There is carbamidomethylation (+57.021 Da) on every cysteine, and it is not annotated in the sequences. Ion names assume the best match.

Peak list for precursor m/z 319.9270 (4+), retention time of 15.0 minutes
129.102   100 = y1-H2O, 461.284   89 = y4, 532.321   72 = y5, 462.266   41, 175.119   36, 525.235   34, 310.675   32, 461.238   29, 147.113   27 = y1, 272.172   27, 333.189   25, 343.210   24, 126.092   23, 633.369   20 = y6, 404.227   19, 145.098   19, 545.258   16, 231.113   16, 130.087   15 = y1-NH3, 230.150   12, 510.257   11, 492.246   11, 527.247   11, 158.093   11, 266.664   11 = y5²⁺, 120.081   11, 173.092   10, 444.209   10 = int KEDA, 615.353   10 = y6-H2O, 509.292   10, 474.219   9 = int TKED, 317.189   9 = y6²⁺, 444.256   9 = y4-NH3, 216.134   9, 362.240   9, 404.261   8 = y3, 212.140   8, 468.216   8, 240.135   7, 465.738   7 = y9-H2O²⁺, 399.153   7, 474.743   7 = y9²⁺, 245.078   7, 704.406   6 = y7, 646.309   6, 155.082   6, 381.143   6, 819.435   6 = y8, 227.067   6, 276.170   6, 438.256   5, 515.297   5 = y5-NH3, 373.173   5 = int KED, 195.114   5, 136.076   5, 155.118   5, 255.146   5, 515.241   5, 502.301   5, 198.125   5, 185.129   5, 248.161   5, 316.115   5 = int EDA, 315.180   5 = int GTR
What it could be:
- VTKEDATAGTRK | 98%
Formula: C52H93N17O20
Calculated monoisotopic mass: 1275.6783 Da
Precursor mass error: +0.5 ppm
Source protein: Dihydropyrimidinase (DPYS, Q14117)
Position in protein: 504-515
Taxon: Homo sapiens
Observed mass: 1275.679 Da
Residues whose order the peaks leave open: V1-K3, T10-R11

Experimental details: The specimen is from Homo sapiens. Experimental condition: clinical group: histologically normal; time: fetal; material: liver; extract: basic reversed-phase peptide fractionation; method: basic reversed-phase fractionation, LTQ Orbitrap Elite; fraction: 02. The peptides come from proteins digested with trypsin. The method of fragmentation was HCD.